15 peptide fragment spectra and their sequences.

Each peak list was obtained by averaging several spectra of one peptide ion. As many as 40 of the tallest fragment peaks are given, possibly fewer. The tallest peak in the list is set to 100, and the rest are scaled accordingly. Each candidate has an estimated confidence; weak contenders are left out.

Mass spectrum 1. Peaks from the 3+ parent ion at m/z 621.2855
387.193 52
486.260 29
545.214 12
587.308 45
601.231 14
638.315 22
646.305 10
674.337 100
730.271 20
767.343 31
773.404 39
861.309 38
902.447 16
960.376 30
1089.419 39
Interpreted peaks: 387.193: y3; 486.260: y4; 587.308: y5; 674.337: y6; 773.404: y7; 902.447: y8; 601.231: b6; 730.271: b7; 861.309: b8; 960.376: b9; 1089.419: b10; 545.214: b10++
Proposed peptide: ASSMSHEMVEVSTVPDR
Conf.: 0.99
Other contenders: none

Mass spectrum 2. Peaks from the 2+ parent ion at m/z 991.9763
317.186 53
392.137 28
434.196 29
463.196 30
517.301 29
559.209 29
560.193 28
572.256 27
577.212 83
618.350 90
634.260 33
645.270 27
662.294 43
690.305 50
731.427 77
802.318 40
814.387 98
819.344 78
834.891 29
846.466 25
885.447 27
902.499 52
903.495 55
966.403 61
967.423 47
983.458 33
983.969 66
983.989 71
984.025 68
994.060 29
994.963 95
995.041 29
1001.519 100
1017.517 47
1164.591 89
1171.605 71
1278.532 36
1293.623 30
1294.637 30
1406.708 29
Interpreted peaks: 317.186: y3; 517.301: y5; 618.350: y6; 731.427: y7; 902.499: y9; 1017.517: y10; 1164.591: y11; 1293.623: y12; 1406.708: y13; 834.891: y15++; 577.212: b5; 690.305: b6; 819.344: b7; 966.403: b8; 885.447: y9-NH3; 559.209: b5-H2O; 560.193: b5-NH3; 802.318: b7-NH3; 983.458: precursor-NH3++; 392.137: EFD internal; 903.495: y9 isotope; 983.969: precursor-NH3++ isotope; 1294.637: y12 isotope
Proposed peptide: ANEFDLEFDGNLTTVAAR
Conf.: 0.99
Other contenders: none

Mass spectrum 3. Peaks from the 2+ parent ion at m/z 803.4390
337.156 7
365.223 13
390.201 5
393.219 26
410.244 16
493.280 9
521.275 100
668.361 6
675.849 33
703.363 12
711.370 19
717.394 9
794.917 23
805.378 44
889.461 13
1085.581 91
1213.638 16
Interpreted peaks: 390.201: y4; 703.363: y7; 889.461: y9; 1085.581: y11; 1213.638: y12; 675.849: y13++; 711.370: y14++; 393.219: b4; 521.275: b5; 717.394: b7; 365.223: a4; 493.280: a5; 794.917: precursor-NH3++; 337.156: AHQ internal
Proposed peptide: ALAHQPVSVAIEASGR
Conf.: 0.90
Other contenders: none

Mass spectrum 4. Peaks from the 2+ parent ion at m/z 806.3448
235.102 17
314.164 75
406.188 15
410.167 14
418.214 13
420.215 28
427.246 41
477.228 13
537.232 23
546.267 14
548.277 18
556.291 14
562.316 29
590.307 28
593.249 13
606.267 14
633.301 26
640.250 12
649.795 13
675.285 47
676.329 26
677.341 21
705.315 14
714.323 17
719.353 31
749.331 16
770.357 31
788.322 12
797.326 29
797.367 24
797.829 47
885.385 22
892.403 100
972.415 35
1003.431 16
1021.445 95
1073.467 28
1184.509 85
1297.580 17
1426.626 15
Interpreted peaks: 418.214: y3; 546.267: y4; 633.301: y5; 770.357: y6; 885.385: y7; 972.415: y8; 1073.467: y9; 537.232: y9++; 675.285: y11++; 410.167: b3; 640.250: b5; 593.249: y10-NH3++; 235.102: a2; 797.326: precursor-H2O++; 797.829: precursor-NH3++
Proposed peptide: DFFETSDHSQWGR
Conf.: 0.99
Other contenders: none

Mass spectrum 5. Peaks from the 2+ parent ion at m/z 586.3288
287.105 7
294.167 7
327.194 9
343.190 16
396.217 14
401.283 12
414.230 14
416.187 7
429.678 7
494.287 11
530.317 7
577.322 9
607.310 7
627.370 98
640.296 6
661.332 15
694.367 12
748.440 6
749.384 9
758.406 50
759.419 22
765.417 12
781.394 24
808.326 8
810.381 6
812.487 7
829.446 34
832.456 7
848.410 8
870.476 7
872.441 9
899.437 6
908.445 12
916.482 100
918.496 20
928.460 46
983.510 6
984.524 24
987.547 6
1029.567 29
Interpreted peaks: 401.283: y3; 530.317: y4; 627.370: y5; 758.406: y6; 829.446: y7; 916.482: y8; 1029.567: y9; 343.190: b4; 414.230: b5; 899.437: y8-NH3; 396.217: b5-H2O; 577.322: precursor-H2O++; 759.419: y6 isotope
Proposed peptide: AAISAMPELLR
Conf.: 0.99
Other contenders: none

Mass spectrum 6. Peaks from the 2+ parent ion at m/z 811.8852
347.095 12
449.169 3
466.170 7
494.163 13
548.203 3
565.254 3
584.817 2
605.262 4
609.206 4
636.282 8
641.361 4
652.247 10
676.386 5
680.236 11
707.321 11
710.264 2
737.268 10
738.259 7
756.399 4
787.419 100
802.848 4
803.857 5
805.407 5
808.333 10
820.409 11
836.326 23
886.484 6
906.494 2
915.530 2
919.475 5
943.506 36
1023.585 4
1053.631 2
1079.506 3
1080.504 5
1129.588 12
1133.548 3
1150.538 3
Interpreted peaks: 787.419: y7; 886.484: y8; 943.506: y9; 1129.588: y10; 347.095: b3; 494.163: b4; 680.236: b5; 737.268: b6; 836.326: b7; 466.170: a4; 652.247: a5; 808.333: a7; 449.169: DFW internal; 609.206: C(+57.02)DFW internal; 738.259: b6 isotope
Proposed peptide: AC(+57.02)DFWGVPSTDVLR
Conf.: 0.90
Other contenders: none

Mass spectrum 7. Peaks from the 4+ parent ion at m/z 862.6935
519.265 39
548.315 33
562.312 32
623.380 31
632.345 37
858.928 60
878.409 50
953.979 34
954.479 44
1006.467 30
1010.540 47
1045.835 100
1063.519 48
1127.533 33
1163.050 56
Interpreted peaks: 519.265: y4; 632.345: y5; 878.409: y7; 1006.467: y8; 953.979: y15++; 1127.533: y18++; 1163.050: y19++; 1045.835: y27+++; 623.380: b7; 1010.540: b10; 562.312: b11++; 954.479: y15++ isotope
Proposed peptide: ALKPGGVLC(+57.02)NLAESMWLHTHLIQDMLAIC(+57.02)R
Conf.: 0.90
Other contenders: none

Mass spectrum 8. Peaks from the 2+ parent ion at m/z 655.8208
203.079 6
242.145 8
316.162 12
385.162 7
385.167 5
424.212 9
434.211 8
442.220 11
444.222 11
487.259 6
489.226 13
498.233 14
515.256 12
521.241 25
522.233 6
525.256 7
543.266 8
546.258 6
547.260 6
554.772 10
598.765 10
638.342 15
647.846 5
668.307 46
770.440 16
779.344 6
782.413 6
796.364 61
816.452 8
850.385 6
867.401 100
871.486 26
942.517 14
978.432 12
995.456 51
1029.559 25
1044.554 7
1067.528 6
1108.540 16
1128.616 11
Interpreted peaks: 434.211: y3; 521.241: y4; 668.307: y5; 796.364: y6; 867.401: y7; 995.456: y8; 498.233: y8++; 1108.540: y9; 554.772: y9++; 203.079: b2; 316.162: b3; 444.222: b4; 515.256: b5; 779.344: y6-NH3; 978.432: y8-NH3; 489.226: y8-H2O++; 546.258: y9-NH3++; 487.259: a5; 242.145: LQ internal
Proposed peptide: AMLQAQFSQMR
Conf.: 0.99
Other contenders: none

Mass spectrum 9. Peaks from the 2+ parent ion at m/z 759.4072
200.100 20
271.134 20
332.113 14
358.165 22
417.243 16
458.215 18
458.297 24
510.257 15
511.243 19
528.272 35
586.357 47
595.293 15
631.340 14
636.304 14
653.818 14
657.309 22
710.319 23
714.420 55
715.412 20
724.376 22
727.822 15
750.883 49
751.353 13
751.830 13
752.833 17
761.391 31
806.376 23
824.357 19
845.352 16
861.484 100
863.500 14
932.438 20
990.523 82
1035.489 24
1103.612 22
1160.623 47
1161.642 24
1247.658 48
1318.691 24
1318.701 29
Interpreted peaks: 458.297: y4; 586.357: y5; 714.420: y6; 861.484: y7; 990.523: y8; 1103.612: y9; 1160.623: y10; 1247.658: y11; 1318.701: y12; 200.100: b2; 271.134: b3; 358.165: b4; 528.272: b6; 657.309: b7; 932.438: b9; 510.257: b6-H2O; 511.243: b6-NH3; 750.883: precursor-NH3++; 715.412: y6 isotope; 1161.642: y10 isotope
Proposed peptide: AQASGLEFQQGLIR
Conf.: 0.99
Other contenders: none

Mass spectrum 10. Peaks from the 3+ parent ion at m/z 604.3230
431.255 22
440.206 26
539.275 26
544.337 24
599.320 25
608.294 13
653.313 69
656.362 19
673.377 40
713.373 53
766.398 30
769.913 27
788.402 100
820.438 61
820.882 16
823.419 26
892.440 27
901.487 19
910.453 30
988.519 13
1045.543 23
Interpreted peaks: 431.255: y4; 544.337: y5; 673.377: y6; 788.402: y7; 901.487: y8; 988.519: y9; 1045.543: y10; 440.206: b4; 539.275: b5; 653.313: b6; 766.398: b7; 823.419: b8; 910.453: b9; 892.440: b9-H2O
Proposed peptide: DPVQVNIGSIDELVANK
Conf.: 0.99
Other contenders: none

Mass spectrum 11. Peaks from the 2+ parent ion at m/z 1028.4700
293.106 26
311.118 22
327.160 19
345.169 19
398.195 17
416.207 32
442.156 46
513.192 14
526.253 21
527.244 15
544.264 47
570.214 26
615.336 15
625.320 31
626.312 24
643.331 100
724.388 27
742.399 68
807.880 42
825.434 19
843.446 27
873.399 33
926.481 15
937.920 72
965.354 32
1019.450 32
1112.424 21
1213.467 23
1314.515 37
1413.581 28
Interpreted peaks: 311.118: y2; 442.156: y3; 513.192: y4; 570.214: y5; 965.354: y8; 1112.424: y9; 1213.467: y10; 1314.515: y11; 1413.581: y12; 345.169: b4; 416.207: b5; 544.264: b6; 643.331: b7; 742.399: b8; 843.446: b9; 807.880: b16++; 873.399: b17++; 937.920: b18++; 293.106: y2-H2O; 327.160: b4-H2O; 398.195: b5-H2O; 526.253: b6-H2O; 527.244: b6-NH3; 625.320: b7-H2O; 626.312: b7-NH3; 724.388: b8-H2O; 825.434: b9-H2O; 926.481: b10-H2O; 615.336: a7; 1019.450: precursor-H2O++
Proposed peptide: ASSVAQVVTTFHEEGAMEY
Conf.: 0.99
Other contenders: none

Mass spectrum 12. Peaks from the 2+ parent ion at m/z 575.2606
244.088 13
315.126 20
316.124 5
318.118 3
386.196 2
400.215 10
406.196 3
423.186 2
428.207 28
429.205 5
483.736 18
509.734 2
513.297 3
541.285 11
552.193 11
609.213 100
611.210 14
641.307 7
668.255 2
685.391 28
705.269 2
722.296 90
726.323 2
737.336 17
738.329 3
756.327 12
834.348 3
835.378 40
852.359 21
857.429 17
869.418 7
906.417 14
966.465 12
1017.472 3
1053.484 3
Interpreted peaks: 552.193: y4; 609.213: y5; 722.296: y6; 835.378: y7; 906.417: y8; 244.088: b3; 315.126: b4; 428.207: b5; 541.285: b6; 318.118: y2-NH3; 705.269: y6-NH3; 400.215: a5; 513.297: a6; 316.124: b4 isotope; 429.205: b5 isotope
Proposed peptide: DGAALIGGC(+57.02)C(+57.02)R
Conf.: 0.99
Other contenders: none

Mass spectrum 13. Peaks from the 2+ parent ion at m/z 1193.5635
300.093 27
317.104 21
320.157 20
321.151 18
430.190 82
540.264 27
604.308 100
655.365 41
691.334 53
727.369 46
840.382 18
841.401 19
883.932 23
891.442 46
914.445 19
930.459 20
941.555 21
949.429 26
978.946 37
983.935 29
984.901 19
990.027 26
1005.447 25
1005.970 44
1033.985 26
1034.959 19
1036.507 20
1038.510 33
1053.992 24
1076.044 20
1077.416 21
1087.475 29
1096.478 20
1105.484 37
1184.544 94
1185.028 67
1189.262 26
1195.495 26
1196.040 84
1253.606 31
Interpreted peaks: 320.157: y3; 604.308: y6; 691.334: y7; 891.442: y9; 1038.510: y10; 1253.606: y13; 978.946: y19++; 317.104: b3; 430.190: b4; 841.401: b8; 1005.447: b19++; 1033.985: b20++; 540.264: b5-H2O; 1053.992: b21-NH3++; 1184.544: precursor-H2O++; 1185.028: precursor-NH3++
Proposed peptide: DNSLKPADYEGGTFTVSNLGGPF
Conf.: 0.99
Other contenders: none

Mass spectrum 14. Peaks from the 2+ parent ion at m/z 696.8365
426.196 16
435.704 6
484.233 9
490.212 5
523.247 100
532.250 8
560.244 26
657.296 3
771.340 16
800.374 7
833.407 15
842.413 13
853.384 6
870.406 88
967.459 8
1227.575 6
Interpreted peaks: 426.196: y3; 523.247: y4; 833.407: y7; 560.244: b5; 657.296: b6; 771.340: b7; 870.406: b8; 967.459: b9; 1227.575: b11; 853.384: b8-NH3; 532.250: a5; 842.413: a8
Proposed peptide: APPMYPNVPPYF
Conf.: 0.99
Other contenders: none

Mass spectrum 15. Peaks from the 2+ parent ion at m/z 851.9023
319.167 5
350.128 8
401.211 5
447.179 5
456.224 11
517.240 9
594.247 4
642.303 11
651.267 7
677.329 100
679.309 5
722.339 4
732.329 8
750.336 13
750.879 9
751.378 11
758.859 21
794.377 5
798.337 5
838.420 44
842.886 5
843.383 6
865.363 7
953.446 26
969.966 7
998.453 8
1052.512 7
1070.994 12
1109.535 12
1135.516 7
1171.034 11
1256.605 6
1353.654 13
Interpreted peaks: 319.167: y3; 456.224: y4; 642.303: y5; 838.420: y7; 953.446: y8; 1052.512: y9; 1109.535: y10; 1256.605: y11; 1353.654: y12; 677.329: y12++; 758.859: y13++; 794.377: y14++; 350.128: b3; 447.179: b4; 594.247: b5; 651.267: b6; 750.336: b7; 865.363: b8; 732.329: b7-H2O; 722.339: a7; 842.886: precursor-H2O++; 843.383: precursor-NH3++; 401.211: PFGV internal
Proposed peptide: DAYPFGVDPVWHGSR
Conf.: 0.99
Other contenders: none

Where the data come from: Species: Zea mays. Spectra were acquired by CID fragmentation.